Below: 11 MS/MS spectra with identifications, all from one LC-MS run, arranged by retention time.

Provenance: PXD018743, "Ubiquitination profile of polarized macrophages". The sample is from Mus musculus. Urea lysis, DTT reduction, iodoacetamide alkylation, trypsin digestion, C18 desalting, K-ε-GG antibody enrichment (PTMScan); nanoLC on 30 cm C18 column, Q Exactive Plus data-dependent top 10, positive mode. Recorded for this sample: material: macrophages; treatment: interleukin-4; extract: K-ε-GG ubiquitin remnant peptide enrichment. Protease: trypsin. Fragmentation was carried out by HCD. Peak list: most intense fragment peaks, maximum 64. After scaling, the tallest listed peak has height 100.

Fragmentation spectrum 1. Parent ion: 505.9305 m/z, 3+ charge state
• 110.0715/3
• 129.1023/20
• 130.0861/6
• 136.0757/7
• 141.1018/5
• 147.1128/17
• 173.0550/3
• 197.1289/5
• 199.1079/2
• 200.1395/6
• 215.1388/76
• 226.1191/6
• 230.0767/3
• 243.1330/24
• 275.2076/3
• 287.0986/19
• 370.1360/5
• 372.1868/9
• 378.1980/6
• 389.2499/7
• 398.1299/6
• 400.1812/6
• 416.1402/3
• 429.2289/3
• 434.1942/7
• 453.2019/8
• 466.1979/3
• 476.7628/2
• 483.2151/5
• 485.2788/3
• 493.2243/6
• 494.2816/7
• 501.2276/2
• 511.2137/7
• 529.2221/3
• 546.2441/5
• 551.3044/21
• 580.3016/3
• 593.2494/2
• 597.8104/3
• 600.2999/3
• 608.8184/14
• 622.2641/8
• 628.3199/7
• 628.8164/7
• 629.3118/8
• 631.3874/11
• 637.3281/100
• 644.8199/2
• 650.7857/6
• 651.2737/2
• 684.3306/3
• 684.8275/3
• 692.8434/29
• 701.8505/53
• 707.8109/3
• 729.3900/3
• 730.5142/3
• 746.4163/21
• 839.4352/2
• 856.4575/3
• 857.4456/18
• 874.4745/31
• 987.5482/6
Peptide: LEGDNIQDK[GG]NKK
Assignment confidence: good, 90%
Runners-up: LEGDNIQDKNK[GG]K (speculative, 5%)
Protein: Staphylococcal nuclease domain-containing protein 1 (Snd1, Q78PY7)
Protein's organism: Mus musculus
Measured neutral mass: 1514.770 Da
Annotation (best match): 129.1023 y1-H2O, 130.0861 y1-NH3, 147.1128 y1, 173.0550 int GD, 215.1388 a2, 230.0767 int DN, 243.1330 b2, 275.2076 y2, 287.0986 int GDN, 389.2499 y3, 400.1812 int GDNI, 416.1402 int EGDN, 429.2289 y6-NH3++, 485.2788 y7-H2O++, 494.2816 y7++, 501.2276 a5, 511.2137 b5-H2O, 529.2221 b5, 551.3044 y8++, 600.2999 y9-NH3++, 608.8184 y9++, 628.3199 y10-H2O++, 628.8164 y10-NH3++, 631.3874 y4, 637.3281 y10++, 692.8434 y11-H2O++, 701.8505 y11++, 729.3900 y5-NH3, 746.4163 y5, 856.4575 y6-H2O, 857.4456 y6-NH3, 874.4745 y6, 987.5482 y7

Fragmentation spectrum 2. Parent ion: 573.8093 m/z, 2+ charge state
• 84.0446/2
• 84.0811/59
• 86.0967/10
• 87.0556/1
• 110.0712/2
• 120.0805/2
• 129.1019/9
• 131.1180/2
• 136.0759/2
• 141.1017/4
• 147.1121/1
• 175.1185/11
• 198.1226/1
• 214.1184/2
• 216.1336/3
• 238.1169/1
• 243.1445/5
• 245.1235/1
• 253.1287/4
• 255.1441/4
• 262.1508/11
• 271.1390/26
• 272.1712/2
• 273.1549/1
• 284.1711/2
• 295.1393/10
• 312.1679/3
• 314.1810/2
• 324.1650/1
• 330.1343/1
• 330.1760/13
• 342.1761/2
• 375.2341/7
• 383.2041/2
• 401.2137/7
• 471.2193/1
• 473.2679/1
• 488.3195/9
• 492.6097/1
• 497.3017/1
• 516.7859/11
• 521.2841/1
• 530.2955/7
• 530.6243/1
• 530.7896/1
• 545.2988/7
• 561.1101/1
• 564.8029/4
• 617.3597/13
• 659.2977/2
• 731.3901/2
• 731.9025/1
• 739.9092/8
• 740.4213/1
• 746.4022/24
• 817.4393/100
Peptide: SK[GG]AEELLSR
Assignment confidence: firm, 99%
Measured neutral mass: 1145.604 Da
Annotation: 84.0446 imm E-H2O, 86.0967 imm L/I, 175.1185 y1, 245.1235 y2-NH3, 262.1508 y2, 312.1679 b2-H2O, 314.1810 int K[GG]A, 330.1760 b2, 375.2341 y3, 383.2041 b3-H2O, 401.2137 b3, 488.3195 y4, 521.2841 y8-H2O++, 530.2955 y8++, 564.8029 p-H2O++, 617.3597 y5, 659.2977 b5, 746.4022 y6, 817.4393 y7

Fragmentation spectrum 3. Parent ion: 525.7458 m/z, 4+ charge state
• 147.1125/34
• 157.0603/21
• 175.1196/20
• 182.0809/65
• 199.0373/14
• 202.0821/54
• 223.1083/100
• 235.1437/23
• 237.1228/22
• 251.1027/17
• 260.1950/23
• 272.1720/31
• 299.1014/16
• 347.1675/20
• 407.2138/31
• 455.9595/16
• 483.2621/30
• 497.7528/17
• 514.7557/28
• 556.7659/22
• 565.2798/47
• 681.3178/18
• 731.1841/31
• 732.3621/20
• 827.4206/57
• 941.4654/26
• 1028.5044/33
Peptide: SNNK[GG]YSYTSNSDDHLLK
Assignment confidence: good, 90%
Protein: BTB/POZ domain-containing adapter for CUL3-mediated RhoA degradation protein 2 (Tnfaip1, O70479)
Protein's organism: Mus musculus
Measured neutral mass: 2098.954 Da
Annotation: 147.1125 y1, 202.0821 b2, 223.1083 int YS-CO, 251.1027 int YS, 260.1950 y2, 299.1014 b3-NH3, 514.7557 y9++, 556.7659 y10-NH3++, 565.2798 y10++, 681.3178 y12-H2O++, 827.4206 y7, 941.4654 y8, 1028.5044 y9

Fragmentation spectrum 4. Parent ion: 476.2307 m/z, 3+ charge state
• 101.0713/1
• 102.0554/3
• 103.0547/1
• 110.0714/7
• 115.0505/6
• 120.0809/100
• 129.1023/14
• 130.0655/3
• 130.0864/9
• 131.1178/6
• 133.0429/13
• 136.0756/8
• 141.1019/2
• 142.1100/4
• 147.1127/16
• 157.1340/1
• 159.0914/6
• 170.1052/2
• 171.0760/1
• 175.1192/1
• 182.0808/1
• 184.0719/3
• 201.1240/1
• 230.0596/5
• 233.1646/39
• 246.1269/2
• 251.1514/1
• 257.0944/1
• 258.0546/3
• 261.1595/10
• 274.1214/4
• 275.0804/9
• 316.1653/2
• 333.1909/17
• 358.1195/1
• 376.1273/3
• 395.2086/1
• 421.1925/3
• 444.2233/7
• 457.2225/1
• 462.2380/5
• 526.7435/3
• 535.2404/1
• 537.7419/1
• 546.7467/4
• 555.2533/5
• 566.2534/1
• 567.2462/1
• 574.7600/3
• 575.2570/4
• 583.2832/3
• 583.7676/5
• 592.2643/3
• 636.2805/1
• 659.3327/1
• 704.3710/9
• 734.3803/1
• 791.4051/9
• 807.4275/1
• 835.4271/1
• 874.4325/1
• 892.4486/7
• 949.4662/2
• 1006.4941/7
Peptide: FLC[Carbamidomethyl]NTSK[GG]EWK
Assignment confidence: firm, 99%
Protein: Phosphatidylglycerophosphatase and protein-tyrosine phosphatase 1 (Ptpmt1, Q66GT5)
Protein's organism: Mus musculus
Measured neutral mass: 1425.670 Da
Annotation: 102.0554 imm E, 120.0809 imm F, 129.1023 y1-H2O, 130.0864 y1-NH3, 133.0429 imm C(cam), 147.1127 y1, 159.0914 imm W, 233.1646 a2, 246.1269 int LC[Carbamidomethyl]-CO, 261.1595 b2, 274.1214 int LC[Carbamidomethyl], 275.0804 int C[Carbamidomethyl]N, 316.1653 y2-NH3, 333.1909 y2, 358.1195 int C[Carbamidomethyl]NT-H2O, 376.1273 int C[Carbamidomethyl]NT, 421.1925 b3, 444.2233 y3-H2O, 462.2380 y3, 535.2404 b4, 574.7600 y8-H2O++, 575.2570 y8-NH3++, 583.7676 y8++, 636.2805 b5, 704.3710 y4, 791.4051 y5, 874.4325 y6-H2O, 892.4486 y6, 1006.4941 y7

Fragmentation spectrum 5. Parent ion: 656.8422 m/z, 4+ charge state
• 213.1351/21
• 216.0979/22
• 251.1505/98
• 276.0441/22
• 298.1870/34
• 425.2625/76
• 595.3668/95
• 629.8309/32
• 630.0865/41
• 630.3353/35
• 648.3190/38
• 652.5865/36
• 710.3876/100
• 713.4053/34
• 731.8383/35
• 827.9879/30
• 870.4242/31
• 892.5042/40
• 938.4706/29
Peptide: LHEQK[GG]LVQHVVSQNC[Carbamidomethyl]DGLHLR
Assignment confidence: good, 90%
Protein: NAD-dependent protein deacetylase sirtuin-7 (Sirt7, Q8BKJ9)
Protein's organism: Mus musculus
Measured neutral mass: 2623.340 Da
Annotation: 213.1351 y3++, 216.0979 int SQ, 251.1505 b2, 298.1870 y5++, 425.2625 y3, 595.3668 y5, 652.5865 p-NH3++++, 710.3876 y6, 713.4053 b11++, 870.4242 y7

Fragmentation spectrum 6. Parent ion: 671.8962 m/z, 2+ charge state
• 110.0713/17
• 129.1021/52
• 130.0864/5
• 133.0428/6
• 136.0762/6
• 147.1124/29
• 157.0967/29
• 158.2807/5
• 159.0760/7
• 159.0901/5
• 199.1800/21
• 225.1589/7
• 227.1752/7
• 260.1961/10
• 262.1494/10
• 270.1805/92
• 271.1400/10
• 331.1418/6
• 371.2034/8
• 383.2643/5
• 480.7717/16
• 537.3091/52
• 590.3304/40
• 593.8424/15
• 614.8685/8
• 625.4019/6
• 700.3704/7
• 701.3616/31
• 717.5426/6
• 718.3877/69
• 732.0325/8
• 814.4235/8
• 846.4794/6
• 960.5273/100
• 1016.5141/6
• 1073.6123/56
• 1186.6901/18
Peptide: GVIIK[GG]QGC[Carbamidomethyl]LLK
Assignment confidence: firm, 99%
Protein: Pleckstrin (Plek, Q9JHK5)
Protein's organism: Mus musculus
Measured neutral mass: 1341.778 Da
Annotation: 129.1021 a2, 130.0864 y1-NH3, 133.0428 imm C(cam), 147.1124 y1, 157.0967 b2, 199.1800 int II-CO, 227.1752 int II, 260.1961 y2, 270.1805 b3, 331.1418 int GC[Carbamidomethyl]L, 371.2034 int K[GG]Q, 383.2643 b4, 480.7717 y7++, 537.3091 y8++, 590.3304 y5, 625.4019 b5, 701.3616 y6-NH3, 718.3877 y6, 960.5273 y7, 1073.6123 y8, 1186.6901 y9

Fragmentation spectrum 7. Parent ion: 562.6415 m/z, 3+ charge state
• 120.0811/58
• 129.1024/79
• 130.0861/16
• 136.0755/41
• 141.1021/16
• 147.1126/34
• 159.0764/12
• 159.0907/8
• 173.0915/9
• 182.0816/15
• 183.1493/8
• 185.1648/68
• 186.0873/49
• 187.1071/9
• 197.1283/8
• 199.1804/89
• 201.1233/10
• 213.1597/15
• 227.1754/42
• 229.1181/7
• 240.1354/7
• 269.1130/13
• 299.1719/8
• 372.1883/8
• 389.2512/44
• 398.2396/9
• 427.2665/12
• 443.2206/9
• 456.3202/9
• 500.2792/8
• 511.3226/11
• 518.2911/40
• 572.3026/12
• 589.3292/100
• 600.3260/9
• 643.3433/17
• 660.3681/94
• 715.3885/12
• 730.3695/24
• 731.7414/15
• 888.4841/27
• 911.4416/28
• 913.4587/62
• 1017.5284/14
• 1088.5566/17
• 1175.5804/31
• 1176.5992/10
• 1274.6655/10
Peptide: LLGQVSAEDLAAEK[GG]K
Assignment confidence: firm, 99%
Protein: Biliverdin reductase A (Blvra, Q9CY64)
Protein's organism: Mus musculus
Measured neutral mass: 1684.903 Da
Annotation: 129.1024 y1-H2O, 130.0861 y1-NH3, 147.1126 y1, 159.0764 int SA, 186.0873 int GQ, 187.1071 int VS, 199.1804 a2, 201.1233 int DL-CO, 227.1754 b2, 229.1181 int DL, 299.1719 int LGQ, 372.1883 int EK[GG], 389.2512 y2, 398.2396 int LGQV, 500.2792 y3-H2O, 511.3226 b5, 518.2911 y3, 572.3026 y4-NH3, 589.3292 y4, 643.3433 y5-NH3, 660.3681 y5, 730.3695 y13++, 888.4841 y7, 913.4587 b9, 1017.5284 y8, 1088.5566 y9, 1175.5804 y10, 1274.6655 y11

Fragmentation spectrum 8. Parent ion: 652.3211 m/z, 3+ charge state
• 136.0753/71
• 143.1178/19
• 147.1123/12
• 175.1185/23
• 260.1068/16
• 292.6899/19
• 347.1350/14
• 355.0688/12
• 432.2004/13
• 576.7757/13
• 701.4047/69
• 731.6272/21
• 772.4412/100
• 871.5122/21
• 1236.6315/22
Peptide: VC[Carbamidomethyl]SVC[Carbamidomethyl]ISDYVAGNK[GG]LR
Assignment confidence: good, 90%
Protein: E3 ubiquitin-protein ligase RNF6 (Rnf6, Q9DBU5)
Protein's organism: Mus musculus
Measured neutral mass: 1953.941 Da
Annotation: 136.0753 imm Y, 175.1185 y1, 260.1068 b2, 347.1350 b3, 701.4047 y5, 772.4412 y6, 871.5122 y7, 1236.6315 y10

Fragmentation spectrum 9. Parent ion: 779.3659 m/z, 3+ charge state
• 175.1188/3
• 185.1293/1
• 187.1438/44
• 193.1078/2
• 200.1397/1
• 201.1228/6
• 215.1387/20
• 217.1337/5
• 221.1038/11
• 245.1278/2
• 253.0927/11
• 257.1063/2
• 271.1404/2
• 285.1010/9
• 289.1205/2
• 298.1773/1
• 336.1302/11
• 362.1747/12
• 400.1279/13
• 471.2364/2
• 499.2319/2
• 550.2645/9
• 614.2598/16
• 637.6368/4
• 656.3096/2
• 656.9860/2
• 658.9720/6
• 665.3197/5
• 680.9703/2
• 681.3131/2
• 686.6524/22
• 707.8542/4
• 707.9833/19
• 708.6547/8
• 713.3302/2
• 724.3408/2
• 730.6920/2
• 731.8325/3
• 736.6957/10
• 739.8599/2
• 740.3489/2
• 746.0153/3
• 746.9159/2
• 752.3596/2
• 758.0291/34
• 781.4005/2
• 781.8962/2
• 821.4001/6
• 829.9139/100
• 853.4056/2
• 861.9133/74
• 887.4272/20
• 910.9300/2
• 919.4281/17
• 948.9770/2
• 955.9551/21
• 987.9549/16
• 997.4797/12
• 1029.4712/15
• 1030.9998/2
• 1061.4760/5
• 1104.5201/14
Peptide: TIM[Oxidation]HDPFAM[Oxidation]RPFFGYNFGR
Assignment confidence: firm, 99%
Protein: Phosphoenolpyruvate carboxykinase [GTP], mitochondrial (Pck2, Q8BH04)
Protein's organism: Mus musculus
Measured neutral mass: 2335.076 Da
Annotation: 175.1188 y1, 187.1438 a2, 215.1387 b2, 298.1773 b3-CH4SO, 362.1747 b3, 400.1279 int M[Oxidation]HD, 471.2364 a4, 499.2319 b4, 550.2645 b5-CH4SO, 614.2598 b5, 656.3096 y5, 658.9720 y16+++, 707.8542 y12-CH4SO++, 707.9833 y17+++, 713.3302 y6, 739.8599 y12++, 758.0291 p-CH4SO+++, 829.9139 y14-CH4SO++, 853.4056 y14-NH3++, 861.9133 y14++, 887.4272 y15-CH4SO++, 919.4281 y15++, 955.9551 y16-CH4SO++, 987.9549 y16++, 1029.4712 y17-CH4SO++, 1061.4760 y17++, 1104.5201 y9

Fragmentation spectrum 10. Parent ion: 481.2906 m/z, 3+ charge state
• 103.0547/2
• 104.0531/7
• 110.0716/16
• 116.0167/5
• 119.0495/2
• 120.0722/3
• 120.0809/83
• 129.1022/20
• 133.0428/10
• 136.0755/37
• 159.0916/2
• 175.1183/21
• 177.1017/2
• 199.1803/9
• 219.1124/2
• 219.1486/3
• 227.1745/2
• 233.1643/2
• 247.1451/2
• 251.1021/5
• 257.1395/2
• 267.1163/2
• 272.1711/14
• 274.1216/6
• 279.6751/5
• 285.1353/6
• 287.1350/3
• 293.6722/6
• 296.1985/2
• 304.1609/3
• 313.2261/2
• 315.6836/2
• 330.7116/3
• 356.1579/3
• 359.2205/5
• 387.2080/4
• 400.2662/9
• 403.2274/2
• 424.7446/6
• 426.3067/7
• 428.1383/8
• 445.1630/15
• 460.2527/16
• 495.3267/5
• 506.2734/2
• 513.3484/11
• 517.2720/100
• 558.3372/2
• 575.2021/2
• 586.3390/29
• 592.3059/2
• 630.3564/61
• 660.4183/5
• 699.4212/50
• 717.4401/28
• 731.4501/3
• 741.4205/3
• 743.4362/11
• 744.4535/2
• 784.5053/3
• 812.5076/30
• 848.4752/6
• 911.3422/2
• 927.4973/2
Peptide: KAILC[Carbamidomethyl]LLLGGVER
Assignment confidence: firm, 99%
Protein: DNA replication licensing factor MCM3 (Mcm3, P25206)
Protein's organism: Mus musculus
Measured neutral mass: 1440.850 Da
Annotation: 133.0428 imm C(cam), 175.1183 y1, 199.1803 int IL-CO, 227.1745 int IL, 274.1216 int LC[Carbamidomethyl], 287.1350 y2-NH3, 293.6722 b5++, 296.1985 b3-NH3, 304.1609 y2, 313.2261 b3, 315.6836 y6++, 387.2080 int ILC[Carbamidomethyl], 403.2274 y3, 426.3067 b4, 460.2527 y4, 517.2720 y5, 586.3390 b5, 630.3564 y6, 699.4212 b6, 743.4362 y7, 784.5053 a7, 812.5076 b7

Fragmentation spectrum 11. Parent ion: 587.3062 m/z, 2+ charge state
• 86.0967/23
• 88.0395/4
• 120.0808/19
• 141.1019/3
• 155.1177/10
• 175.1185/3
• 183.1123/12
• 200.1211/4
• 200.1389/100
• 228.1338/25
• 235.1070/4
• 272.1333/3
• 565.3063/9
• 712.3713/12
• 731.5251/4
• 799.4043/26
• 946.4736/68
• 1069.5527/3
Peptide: NIFSFYLNR
Assignment confidence: firm, 99%
Measured neutral mass: 1172.598 Da
Annotation: 86.0967 imm L/I, 120.0808 imm F, 175.1185 y1, 200.1389 a2, 228.1338 b2, 235.1070 int FS, 272.1333 y2-NH3, 565.3063 y4, 712.3713 y5, 799.4043 y6, 946.4736 y7